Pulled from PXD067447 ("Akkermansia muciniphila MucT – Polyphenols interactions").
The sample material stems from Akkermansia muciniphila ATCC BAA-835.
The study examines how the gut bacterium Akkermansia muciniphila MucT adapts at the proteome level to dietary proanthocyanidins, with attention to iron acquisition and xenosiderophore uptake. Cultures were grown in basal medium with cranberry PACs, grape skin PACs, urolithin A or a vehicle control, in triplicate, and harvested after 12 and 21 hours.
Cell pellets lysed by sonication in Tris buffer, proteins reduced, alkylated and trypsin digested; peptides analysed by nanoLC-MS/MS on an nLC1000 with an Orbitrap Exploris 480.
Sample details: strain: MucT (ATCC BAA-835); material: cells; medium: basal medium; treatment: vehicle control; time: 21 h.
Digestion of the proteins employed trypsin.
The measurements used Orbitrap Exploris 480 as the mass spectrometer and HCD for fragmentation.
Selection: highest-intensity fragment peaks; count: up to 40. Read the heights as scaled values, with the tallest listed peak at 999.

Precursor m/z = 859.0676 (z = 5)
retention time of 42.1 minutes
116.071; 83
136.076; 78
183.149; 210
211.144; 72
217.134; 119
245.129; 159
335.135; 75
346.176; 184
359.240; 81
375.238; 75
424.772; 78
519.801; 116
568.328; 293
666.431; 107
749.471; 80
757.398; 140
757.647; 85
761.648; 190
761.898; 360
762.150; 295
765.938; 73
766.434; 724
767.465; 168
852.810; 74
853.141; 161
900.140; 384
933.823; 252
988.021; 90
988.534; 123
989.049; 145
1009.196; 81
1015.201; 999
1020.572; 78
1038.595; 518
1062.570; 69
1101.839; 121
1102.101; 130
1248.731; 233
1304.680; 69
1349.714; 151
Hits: {"LRPVTVTVGDPIPFTPAELNAKGKDAYQHLTDKIMDAIR": 0.90}
PTMs: none | Molecular formula: C192H312N52O57S | Theoretical neutral mass: 4290.2835 Da | Matched intensity: 59% | Cleavages seen: 9 of 38 | Protein's organism: Akkermansia muciniphila | Precursor neutral mass: 4290.302 Da | Residues whose order the peaks leave open: L1-V6, T7-D10, P13-F14, P16-K22, G23-L30, T31-D36, A37-R39
Explained peaks:
116.071; 83 (unknown)
136.076; 78 (imm Y)
183.149; 210 (internal PI-CO)
211.144; 72 (internal PI)
217.134; 119 (internal PF-CO)
245.129; 159 (internal PF)
335.135; 75 (unknown)
346.176; 184 (internal PFT)
359.240; 81 (y(3))
375.238; 75 (b(7)-H2O 2+)
424.772; 78 (b(8)-H2O 2+)
519.801; 116 (b(10) 2+)
568.328; 293 (b(11) 2+)
666.431; 107 (b(6))
749.471; 80 (b(7)-H2O)
757.398; 140 (unknown)
757.647; 85 (unknown)
761.648; 190 (unknown)
761.898; 360 (unknown)
762.150; 295 (unknown)
765.938; 73 (unknown)
766.434; 724 (unknown)
767.465; 168 (unknown)
852.810; 74 (unknown)
853.141; 161 (unknown)
900.140; 384 (y(24) 3+)
933.823; 252 (y(25) 3+)
988.021; 90 (y(17) 2+)
988.534; 123 (unknown)
989.049; 145 (unknown)
1009.196; 81 (unknown)
1015.201; 999 (y(27) 3+)
1020.572; 78 (b(10)-H2O)
1038.595; 518 (b(10))
1062.570; 69 (y(9))
1101.839; 121 (unknown)
1102.101; 130 (unknown)
1248.731; 233 (b(12))
1304.680; 69 (unknown)
1349.714; 151 (y(24) 2+)